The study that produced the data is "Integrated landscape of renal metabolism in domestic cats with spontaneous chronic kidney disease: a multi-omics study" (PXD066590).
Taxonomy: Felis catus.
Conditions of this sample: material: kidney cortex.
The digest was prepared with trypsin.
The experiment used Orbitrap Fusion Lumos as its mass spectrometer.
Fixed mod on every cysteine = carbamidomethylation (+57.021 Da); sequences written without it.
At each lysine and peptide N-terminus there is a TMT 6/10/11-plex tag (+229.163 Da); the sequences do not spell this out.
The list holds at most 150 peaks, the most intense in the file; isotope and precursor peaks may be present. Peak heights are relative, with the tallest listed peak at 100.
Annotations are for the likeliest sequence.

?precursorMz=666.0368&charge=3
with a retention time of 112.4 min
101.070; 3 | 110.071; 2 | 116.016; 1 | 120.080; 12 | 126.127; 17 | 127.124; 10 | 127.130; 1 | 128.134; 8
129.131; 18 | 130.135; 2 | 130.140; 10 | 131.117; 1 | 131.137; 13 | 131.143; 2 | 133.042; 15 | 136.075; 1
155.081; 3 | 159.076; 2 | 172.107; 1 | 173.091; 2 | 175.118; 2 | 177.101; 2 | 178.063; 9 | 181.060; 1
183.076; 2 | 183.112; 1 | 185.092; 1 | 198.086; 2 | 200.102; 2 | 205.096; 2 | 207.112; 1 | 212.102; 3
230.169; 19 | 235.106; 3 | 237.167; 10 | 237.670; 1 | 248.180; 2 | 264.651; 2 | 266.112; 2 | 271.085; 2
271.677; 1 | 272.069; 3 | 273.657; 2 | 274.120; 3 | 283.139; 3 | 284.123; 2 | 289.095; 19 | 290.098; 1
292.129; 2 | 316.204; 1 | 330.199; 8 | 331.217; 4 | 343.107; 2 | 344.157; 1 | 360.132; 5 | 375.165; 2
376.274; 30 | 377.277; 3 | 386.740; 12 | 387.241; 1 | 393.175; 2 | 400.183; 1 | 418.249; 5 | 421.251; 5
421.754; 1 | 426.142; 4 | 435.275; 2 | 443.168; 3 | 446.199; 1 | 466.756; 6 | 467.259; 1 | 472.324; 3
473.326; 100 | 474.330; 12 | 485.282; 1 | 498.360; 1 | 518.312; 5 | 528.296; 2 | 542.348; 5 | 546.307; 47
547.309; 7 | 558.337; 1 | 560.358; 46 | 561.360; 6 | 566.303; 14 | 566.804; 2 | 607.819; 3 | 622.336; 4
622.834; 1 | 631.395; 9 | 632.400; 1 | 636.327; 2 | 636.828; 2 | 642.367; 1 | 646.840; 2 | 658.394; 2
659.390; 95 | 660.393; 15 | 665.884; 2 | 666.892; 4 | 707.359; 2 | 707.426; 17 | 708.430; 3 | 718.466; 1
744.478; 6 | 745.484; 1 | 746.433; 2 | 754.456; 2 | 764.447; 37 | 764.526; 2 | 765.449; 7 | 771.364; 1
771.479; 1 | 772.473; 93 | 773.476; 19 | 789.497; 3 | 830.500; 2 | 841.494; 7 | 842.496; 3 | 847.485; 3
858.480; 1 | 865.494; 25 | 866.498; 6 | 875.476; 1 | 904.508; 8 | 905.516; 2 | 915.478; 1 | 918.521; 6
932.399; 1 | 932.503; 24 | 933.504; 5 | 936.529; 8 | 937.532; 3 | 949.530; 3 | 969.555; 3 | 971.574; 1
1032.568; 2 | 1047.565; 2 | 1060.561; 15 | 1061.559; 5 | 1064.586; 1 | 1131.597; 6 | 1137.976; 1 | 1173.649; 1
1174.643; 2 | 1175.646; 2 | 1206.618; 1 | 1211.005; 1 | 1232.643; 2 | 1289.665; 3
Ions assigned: y1 +K 376.274, y2 +P 473.326, y2^2+ 237.167, y3 +S 560.358, y4 +F 707.426, y5 +G 764.447, y6 +T 865.494, y7 +A 936.529, y8 +Q 1064.586, b1 +T 331.217, b2 +S 418.249, b3 +Q 546.307, b4 +L 659.390, b5 +L 772.473, b6 +C 932.503, b7 +Q 1060.561, b8 +A 1131.597, b9 +T 1232.643, b10 +G 1289.665, y3-18 542.348, y3-18^2+ 271.677, y5-18 746.433, y6-18 847.485, y7-18 918.521, y8-17 1047.565, y9-18 1206.618, b3-18 528.296, b4-17 642.367, b5-18 754.456, b6-17 915.478, a3 518.312, a4 631.395, a5 744.478, a6 904.508, a7 1032.568, internal-AT-18 155.081, internal-TG 159.076, internal-QA-28 172.107, internal-AT 173.091, internal-GF-28 177.101, internal-SP 185.092, internal-QA 200.102, internal-GF 205.096, internal-FS-28 207.112, internal-FS 235.106, internal-LC 274.120, internal-CQ 289.095, internal-GFS 292.129, internal-CQA 360.132, internal-TGFS 393.175, immonium Q 101.070, immonium F 120.080, immonium C(cam) 133.042, cleaved tag 230.169, reporter 126.127, reporter 127.124, reporter 127.130, reporter 128.134, reporter 129.131, reporter 130.135, reporter 130.140, reporter 131.137, reporter 131.143, y2^2+ M+1 237.670, internal-CQ M+1 290.098, y1 M+1 377.277, y2 M+1 474.330, b3 M+1 547.309, y3 M+1 561.360, a4 M+1 632.400, b4 M+1 660.393, y4 M+1 708.430, a5 M+1 745.484, y5 M+1 765.449, b5 M+1 773.476, y6 M+1 866.498, a6 M+1 905.516, b6 M+1 933.504, y7 M+1 937.532, b7 M+1 1061.559
Call: TSQLLCQATGFSPK (99%)
Precursor mass error: +1.0 ppm | From protein: Ig-like domain-containing protein (A0ABI7Y275) | Protein positions: 107-120 | Taxon: Felis catus | Order not fixed by the main ion series: none